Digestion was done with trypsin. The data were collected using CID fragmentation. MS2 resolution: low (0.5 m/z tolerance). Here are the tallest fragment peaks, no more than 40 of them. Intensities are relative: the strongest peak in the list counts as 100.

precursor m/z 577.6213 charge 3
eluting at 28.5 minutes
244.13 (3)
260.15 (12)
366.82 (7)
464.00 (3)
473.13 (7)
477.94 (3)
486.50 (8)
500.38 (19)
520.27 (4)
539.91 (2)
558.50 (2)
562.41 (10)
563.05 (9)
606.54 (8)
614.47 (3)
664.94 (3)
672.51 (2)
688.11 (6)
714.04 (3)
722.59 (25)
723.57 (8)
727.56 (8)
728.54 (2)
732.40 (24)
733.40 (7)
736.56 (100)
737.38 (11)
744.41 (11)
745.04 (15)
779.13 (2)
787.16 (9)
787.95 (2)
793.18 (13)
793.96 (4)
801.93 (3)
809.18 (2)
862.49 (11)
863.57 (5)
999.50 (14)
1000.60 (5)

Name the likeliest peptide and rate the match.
{"[Carbamidomethyl]-GELTRTFHPDMEIK": "high", "GE[Carbamidomethyl]LTRTFHPDMEIK": "very low"}
Too few site-determining ions to place the modification firmly.

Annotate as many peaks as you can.
260.15 (y2), 520.27 (y4), 732.40 (y6), 688.11 (y11^2), 744.41 (y12^2), 809.18 (y13^2), 244.13 (b2), 614.47 (b5), 862.49 (b7), 999.50 (b8), 500.38 (b8^2), 606.54 (b10^2), 736.56 (b12^2), 793.18 (b13^2), 727.56 (b12-H2O^2), 733.40 (y6 isotope), 863.57 (b7 isotope), 1000.60 (b8 isotope)

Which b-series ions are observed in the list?
b2, b5, b7, b8, b10, b12 and b13.

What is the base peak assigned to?
That peak, m/z 736.56, is b12^2: the first 12 residues (GELTRTFHPDME), charge 2+.